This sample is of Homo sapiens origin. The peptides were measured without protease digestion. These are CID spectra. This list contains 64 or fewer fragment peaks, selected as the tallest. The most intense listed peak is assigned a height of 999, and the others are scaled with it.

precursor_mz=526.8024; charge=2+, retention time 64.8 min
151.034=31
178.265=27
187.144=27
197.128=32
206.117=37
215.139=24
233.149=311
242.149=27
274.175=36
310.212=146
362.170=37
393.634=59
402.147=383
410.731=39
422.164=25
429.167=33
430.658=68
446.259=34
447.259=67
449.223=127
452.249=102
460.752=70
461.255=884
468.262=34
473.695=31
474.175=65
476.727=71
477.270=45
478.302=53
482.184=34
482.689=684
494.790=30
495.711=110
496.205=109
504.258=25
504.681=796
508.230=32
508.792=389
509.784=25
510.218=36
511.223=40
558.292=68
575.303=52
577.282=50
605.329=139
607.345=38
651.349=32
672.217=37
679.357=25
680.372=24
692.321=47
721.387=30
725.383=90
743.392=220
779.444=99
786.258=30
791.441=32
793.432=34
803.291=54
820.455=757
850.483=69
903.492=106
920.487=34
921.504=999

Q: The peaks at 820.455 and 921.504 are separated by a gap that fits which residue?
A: The gap is 101.049, which matches threonine (T), residue mass 101.048.

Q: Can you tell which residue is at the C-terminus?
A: Leucine or isoleucine (L/I)

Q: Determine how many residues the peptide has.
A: Length: 10 residues.

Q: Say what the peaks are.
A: 197.128 -> b2; 215.139 -> y2-H2O; 233.149 -> y2; 310.212 -> b3; 446.259 -> y4; 478.302 -> b5; 575.303 -> y5; 607.345 -> b6; 721.387 -> b7; 725.383 -> y7-H2O; 743.392 -> y7; 820.455 -> b8; 903.492 -> b9-H2O; 921.504 -> b9

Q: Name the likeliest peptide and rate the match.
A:
* VPLPAENVTI - 0.99

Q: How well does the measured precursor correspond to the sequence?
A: m/z (calc) = 526.8030; error = -1.1 ppm.

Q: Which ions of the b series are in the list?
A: b2, b3, b5, b6, b7, b8 and b9.

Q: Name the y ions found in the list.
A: y2, y4, y5 and y7.

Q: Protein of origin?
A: Ubiquitin-associated protein 2-like (UBAP2L, Q14157), residues 267 to 276.